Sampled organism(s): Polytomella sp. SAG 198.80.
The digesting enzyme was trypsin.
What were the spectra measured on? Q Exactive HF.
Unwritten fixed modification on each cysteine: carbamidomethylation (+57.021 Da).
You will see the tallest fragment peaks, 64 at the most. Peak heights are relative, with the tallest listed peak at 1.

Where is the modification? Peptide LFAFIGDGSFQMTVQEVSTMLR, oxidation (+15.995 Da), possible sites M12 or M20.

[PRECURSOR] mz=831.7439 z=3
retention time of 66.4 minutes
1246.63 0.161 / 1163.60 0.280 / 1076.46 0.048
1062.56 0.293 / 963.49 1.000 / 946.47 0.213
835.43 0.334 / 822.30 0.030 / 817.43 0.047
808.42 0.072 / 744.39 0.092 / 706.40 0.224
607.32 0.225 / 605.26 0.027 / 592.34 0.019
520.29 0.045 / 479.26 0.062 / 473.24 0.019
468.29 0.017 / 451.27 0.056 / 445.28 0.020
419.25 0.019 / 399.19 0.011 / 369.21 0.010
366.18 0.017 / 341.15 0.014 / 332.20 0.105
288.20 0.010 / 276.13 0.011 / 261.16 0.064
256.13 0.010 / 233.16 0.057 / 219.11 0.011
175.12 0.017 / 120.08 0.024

The ion evidence from y7 at 835.43, y8 at 963.49 and y9 at 1062.56 matches a modified M12 and not a modification on M20. The position is M12, as in LFAFIGDGSFQM(ox)TVQEVSTMLR.

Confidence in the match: firm
Annotated peaks: 175.12 -> y1, 288.20 -> y2, 419.25 -> y3, 520.29 -> y4, 607.32 -> y5, 706.40 -> y6, 835.43 -> y7, 963.49 -> y8, 1062.56 -> y9, 1163.60 -> y10, 261.16 -> b2, 332.20 -> b3, 479.26 -> b4, 592.34 -> b5, 817.43 -> y7-H2O, 946.47 -> y8-NH3, 473.24 -> y8-H2O^2, 233.16 -> a2, 451.27 -> a4, 219.11 -> internal FA, 276.13 -> internal FQ, 366.18 -> internal FAF, 120.08 -> imm. F